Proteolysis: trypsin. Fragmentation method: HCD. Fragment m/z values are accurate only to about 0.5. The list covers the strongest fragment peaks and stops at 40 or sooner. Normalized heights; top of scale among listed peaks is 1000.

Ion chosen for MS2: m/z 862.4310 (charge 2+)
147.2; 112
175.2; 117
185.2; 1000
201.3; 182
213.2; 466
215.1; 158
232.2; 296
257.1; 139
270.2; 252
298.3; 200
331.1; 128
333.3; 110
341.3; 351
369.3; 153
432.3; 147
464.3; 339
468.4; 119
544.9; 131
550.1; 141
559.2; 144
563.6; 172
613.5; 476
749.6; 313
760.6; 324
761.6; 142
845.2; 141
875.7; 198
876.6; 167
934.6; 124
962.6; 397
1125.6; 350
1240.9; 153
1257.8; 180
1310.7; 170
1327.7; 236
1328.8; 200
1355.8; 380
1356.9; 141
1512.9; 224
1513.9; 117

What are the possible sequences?
LVGVDDYSDFPAQVAK (prob. 99%)

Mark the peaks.
147.2: y1 | 613.5: y6 | 760.6: y7 | 875.7: y8 | 962.6: y9 | 1125.6: y10 | 563.6: y10++ | 1240.9: y11 | 1355.8: y12 | 213.2: b2 | 270.2: b3 | 369.3: b4 | 201.3: y2-NH3 | 185.2: a2 | 341.3: a4 | 761.6: y7 M+1 | 1356.9: y12 M+1

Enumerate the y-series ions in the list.
y1, y6, y7, y8, y9, y10, y11 and y12.

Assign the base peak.
At m/z 185.2 the ion is a2, which denotes the first 2 residues (LV), charge 1+, minus CO.

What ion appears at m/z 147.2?
Ion: y1. m/z: 147.2. Corresponds to the last residue (K), charge 1+.